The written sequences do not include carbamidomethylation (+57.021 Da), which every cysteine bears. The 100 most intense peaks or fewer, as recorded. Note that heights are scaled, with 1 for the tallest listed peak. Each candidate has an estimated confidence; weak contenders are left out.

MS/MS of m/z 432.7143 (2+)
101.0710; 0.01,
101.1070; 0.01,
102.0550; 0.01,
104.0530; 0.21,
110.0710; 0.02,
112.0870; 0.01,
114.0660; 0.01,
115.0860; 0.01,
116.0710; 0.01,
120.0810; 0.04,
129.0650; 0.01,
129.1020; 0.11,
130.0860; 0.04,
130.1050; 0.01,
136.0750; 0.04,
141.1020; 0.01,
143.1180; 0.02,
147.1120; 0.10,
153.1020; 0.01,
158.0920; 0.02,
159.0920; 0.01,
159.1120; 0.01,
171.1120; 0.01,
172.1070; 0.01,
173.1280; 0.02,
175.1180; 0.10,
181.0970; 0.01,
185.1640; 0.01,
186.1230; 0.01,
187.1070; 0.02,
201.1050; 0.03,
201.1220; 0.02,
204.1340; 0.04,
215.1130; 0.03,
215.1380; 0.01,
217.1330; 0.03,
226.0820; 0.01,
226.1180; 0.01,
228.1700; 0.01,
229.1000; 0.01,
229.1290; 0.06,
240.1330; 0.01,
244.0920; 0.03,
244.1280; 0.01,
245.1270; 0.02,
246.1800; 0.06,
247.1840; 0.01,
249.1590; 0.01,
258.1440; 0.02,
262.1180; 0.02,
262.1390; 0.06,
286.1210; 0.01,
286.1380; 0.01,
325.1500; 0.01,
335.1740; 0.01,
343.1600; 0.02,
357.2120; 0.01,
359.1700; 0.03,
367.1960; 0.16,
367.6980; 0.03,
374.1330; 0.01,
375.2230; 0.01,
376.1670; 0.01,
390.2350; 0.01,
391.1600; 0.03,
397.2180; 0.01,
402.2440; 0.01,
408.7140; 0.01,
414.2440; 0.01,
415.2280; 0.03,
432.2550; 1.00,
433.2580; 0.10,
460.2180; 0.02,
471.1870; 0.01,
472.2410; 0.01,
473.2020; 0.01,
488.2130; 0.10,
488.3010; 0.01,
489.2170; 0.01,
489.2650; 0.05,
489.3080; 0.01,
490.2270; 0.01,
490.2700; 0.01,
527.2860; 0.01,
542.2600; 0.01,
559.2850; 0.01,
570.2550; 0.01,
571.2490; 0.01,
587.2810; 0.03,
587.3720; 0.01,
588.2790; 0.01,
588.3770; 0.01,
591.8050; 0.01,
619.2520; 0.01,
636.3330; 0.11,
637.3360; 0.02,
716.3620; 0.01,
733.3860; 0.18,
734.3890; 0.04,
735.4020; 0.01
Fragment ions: y1 = 147.1120, y2 = 246.1800, y3 = 375.2230, y4 = 489.2650, y5 = 636.3330, y6 = 733.3860, y6 2+ = 367.1960, b2 = 229.1000, b3 = 376.1670, b5 = 619.2520, y1-H2O = 129.1020, y1-NH3 = 130.0860, y2-H2O = 228.1700, y3-H2O = 357.2120, y4-NH3 = 472.2410, y6-NH3 = 716.3620, a2 = 201.1050, PF-CO internal = 217.1330, NE-H2O internal = 226.0820, NE internal = 244.0920, PF internal = 245.1270, FN internal = 262.1180, NEV-H2O internal = 325.1500, NEV internal = 343.1600, PFN internal = 359.1700, FNE internal = 391.1600, PFNE internal = 488.2130, FNEV internal = 490.2270, PFNEV internal = 587.2810, imm K = 101.1070, imm E = 102.0550, imm M = 104.0530, imm F = 120.0810, y1-H2O iso1 = 130.1050, y2 iso1 = 247.1840, y6 2+ iso1 = 367.6980, PFNE internal iso1 = 489.2170, y4 iso1 = 490.2700, PFNEV internal iso1 = 588.2790, y5 iso1 = 637.3360, y6 iso1 = 734.3890
Best hit: MPFNEVK
Estimated probability: 0.90
Modified residues: none
Elemental formula: C39H61N9O11S
Precursor error: -8.2 ppm
Explained intensity: 46%
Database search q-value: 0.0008

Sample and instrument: Proteolytic enzyme: trypsin. What were the spectra measured on? Q Exactive HF-X.